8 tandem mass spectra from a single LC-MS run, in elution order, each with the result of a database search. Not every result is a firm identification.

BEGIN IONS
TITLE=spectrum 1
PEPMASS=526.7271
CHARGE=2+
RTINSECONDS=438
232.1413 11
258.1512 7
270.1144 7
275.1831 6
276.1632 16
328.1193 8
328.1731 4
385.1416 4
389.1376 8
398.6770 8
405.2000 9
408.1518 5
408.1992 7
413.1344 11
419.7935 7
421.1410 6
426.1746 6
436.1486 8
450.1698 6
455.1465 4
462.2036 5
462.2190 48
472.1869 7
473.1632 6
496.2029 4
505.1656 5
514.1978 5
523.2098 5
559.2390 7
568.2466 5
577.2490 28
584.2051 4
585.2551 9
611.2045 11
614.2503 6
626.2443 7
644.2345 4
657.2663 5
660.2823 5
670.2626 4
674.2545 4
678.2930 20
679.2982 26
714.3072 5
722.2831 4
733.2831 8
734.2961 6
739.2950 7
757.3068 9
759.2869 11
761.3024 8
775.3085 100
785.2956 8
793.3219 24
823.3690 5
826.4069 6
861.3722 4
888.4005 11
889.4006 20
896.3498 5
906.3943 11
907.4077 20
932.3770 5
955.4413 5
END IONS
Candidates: none found

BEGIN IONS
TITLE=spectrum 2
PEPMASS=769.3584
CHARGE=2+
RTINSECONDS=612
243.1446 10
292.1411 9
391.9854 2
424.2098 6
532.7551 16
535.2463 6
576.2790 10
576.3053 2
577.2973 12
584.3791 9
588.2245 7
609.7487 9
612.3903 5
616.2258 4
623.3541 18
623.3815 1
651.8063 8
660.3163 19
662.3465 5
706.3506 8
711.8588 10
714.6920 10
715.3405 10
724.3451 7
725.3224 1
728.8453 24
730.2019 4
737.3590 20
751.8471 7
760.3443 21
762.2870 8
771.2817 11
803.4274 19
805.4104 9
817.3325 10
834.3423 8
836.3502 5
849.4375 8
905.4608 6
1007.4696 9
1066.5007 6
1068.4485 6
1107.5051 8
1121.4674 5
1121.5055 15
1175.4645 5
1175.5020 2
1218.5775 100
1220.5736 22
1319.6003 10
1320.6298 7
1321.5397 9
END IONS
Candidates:
  AM(ox)TPGC(cam)TVQAC(cam)GLR (confidence 70%)
  none of these (confidence 30%)
Fragment annotation: 532.7551 y9 2+, 616.2258 b6-H2O, 651.8063 y12-NH3 2+, 660.3163 y12 2+, 725.3224 y13-NH3 2+, 737.3590 parent-CH4SO 2+, 760.3443 parent-H2O 2+, 803.4274 y7, 834.3423 b8, 1121.5055 y10, 1175.4645 b11-H2O, 1218.5775 y11, 1319.6003 y12

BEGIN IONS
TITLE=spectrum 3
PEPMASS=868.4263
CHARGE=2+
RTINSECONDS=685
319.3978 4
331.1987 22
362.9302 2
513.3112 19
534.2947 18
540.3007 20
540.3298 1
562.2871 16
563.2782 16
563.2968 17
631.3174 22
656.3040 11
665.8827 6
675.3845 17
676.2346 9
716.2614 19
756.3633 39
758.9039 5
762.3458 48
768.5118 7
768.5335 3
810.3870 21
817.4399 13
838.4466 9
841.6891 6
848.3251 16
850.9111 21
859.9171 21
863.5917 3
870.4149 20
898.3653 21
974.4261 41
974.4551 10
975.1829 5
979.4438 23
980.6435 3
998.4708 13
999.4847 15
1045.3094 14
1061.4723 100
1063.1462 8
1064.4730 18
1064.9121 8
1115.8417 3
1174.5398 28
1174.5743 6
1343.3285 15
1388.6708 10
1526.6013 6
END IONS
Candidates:
  VIADYISAM(ox)TDGHAQK (confidence 90%)
Fragment annotation: 534.2947 a5, 562.2871 b5, 675.3845 b6, 756.3633 y7, 762.3458 y14 2+, 810.3870 y15-NH3 2+, 859.9171 parent-NH3 2+, 974.4261 y9, 1061.4723 y10, 1174.5398 y11

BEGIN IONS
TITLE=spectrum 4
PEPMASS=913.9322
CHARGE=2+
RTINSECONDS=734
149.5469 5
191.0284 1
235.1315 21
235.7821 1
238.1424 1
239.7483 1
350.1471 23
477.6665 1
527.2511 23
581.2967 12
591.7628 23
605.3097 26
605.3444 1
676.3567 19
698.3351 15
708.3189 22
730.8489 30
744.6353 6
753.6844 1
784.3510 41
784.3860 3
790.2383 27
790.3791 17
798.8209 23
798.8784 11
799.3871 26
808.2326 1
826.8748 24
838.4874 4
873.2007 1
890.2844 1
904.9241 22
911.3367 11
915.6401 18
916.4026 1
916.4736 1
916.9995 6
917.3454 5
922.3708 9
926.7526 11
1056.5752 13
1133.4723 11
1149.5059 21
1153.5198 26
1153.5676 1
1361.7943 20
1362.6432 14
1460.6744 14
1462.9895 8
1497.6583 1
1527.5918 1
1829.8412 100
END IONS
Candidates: no confident match

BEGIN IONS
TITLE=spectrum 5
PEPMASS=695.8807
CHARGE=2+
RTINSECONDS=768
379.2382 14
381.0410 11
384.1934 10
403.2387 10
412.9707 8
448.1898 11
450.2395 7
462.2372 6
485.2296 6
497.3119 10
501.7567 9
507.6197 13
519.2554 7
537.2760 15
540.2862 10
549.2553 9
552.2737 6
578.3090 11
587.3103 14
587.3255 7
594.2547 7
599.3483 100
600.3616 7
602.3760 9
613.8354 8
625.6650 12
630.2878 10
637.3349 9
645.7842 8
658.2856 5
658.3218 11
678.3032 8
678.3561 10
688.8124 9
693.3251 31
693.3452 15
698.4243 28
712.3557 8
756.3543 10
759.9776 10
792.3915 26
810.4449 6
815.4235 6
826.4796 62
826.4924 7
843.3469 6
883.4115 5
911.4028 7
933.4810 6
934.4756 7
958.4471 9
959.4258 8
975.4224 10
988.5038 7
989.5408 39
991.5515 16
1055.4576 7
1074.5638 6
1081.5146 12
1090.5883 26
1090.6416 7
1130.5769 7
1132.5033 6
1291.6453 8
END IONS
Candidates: no confident match

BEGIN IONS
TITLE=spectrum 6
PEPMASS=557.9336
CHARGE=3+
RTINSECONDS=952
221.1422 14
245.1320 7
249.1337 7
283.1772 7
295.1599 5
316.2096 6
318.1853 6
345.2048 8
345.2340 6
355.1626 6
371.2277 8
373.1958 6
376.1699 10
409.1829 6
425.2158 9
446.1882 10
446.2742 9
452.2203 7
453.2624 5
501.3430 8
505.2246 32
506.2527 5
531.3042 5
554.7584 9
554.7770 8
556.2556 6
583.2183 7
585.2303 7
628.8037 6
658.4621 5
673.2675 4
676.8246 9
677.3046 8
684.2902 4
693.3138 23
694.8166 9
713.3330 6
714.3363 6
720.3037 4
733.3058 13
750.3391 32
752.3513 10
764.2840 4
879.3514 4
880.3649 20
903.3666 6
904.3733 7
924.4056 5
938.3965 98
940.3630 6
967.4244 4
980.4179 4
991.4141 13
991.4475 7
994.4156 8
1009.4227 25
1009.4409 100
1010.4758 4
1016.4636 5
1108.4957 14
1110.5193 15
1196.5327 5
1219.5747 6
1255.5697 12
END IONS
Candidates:
  TFAPFVAGMGHMSYR (confidence 99%)
Fragment annotation: 425.2158 y3, 505.2246 y9 2+, 554.7584 y10 2+, 556.2556 y4, 676.8246 y12 2+, 693.3138 y5, 733.3058 y6-NH3, 750.3391 y6, 938.3965 y8, 991.4141 y9-H2O, 1009.4409 y9, 1108.4957 y10, 1255.5697 y11

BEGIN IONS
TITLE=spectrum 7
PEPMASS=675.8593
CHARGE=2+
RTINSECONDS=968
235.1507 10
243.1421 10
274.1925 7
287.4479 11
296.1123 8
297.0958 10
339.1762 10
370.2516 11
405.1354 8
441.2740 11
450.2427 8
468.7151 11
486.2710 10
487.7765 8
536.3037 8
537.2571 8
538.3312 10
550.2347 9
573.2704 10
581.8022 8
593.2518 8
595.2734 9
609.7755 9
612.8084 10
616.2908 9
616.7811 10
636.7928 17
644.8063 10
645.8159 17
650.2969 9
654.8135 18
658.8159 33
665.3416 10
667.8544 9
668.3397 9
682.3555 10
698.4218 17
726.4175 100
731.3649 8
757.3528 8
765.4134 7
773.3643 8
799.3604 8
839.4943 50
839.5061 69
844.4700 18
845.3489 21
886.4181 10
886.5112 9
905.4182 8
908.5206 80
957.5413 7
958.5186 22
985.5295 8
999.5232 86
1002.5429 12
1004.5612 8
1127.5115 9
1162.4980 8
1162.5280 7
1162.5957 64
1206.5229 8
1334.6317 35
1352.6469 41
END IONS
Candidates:
  KAGLGGEIIC(cam)YVA (confidence 55%)
  none of these (confidence 45%)
Fragment annotation: 370.2516 b4, 581.8022 b11 2+, 698.4218 a8, 726.4175 b8, 839.4943 b9, 999.5232 b10, 1162.5957 b11

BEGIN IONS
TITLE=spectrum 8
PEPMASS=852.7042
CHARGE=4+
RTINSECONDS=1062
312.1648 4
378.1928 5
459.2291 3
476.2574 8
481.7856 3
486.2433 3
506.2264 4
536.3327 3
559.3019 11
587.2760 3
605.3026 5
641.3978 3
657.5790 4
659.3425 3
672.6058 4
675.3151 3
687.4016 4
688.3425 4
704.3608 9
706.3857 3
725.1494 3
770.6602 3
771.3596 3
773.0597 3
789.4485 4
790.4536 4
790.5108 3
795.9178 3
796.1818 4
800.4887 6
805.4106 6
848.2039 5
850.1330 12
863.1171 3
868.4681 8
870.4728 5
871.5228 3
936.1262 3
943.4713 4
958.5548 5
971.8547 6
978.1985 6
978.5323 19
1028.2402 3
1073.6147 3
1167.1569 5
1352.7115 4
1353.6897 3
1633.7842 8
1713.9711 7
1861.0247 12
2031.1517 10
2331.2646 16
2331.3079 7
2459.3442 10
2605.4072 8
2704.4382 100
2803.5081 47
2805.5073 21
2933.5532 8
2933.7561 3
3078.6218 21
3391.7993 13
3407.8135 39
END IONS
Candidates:
  VETFQVTGSEGELGIFHGHTPLLSAIKPGMVR (confidence 90%)
Fragment annotation: 459.2291 b4-H2O, 506.2264 internal ETFQ, 536.3327 y10 2+, 559.3019 y5, 587.2760 b5-H2O, 605.3026 b5, 641.3978 y12 2+, 687.4016 y6, 704.3608 b6, 800.4887 y7, 805.4106 b7, 848.2039 parent-H2O 4+, 868.4681 y25 3+, 871.5228 y8, 958.5548 y9, 1352.7115 y26 2+, 1713.9711 y16, 1861.0247 y17, 2031.1517 y19, 2459.3442 y23, 2704.4382 y26, 2803.5081 y27, 3078.6218 y29, 3407.8135 parent

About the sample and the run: The study asks how the small protein TsrA represses the type III secretion system 2 regulator VtrB in Vibrio parahaemolyticus. His-tagged TsrA on Ni-NTA beads was incubated with bacterial lysate, and a co-purifying band of about 17 kDa was cut from an SDS-PAGE gel and identified by LC-MS/MS. TsrA-His6 immobilised on Ni-NTA beads and incubated with V. parahaemolyticus lysate; bound proteins separated by SDS-PAGE, Coomassie stained, ~17 kDa band excised for LC-MS/MS protein identification. Conditions of this sample: organism: Vibrio parahaemolyticus; strain: RIMD2210633. Enzymatic digestion was performed using trypsin.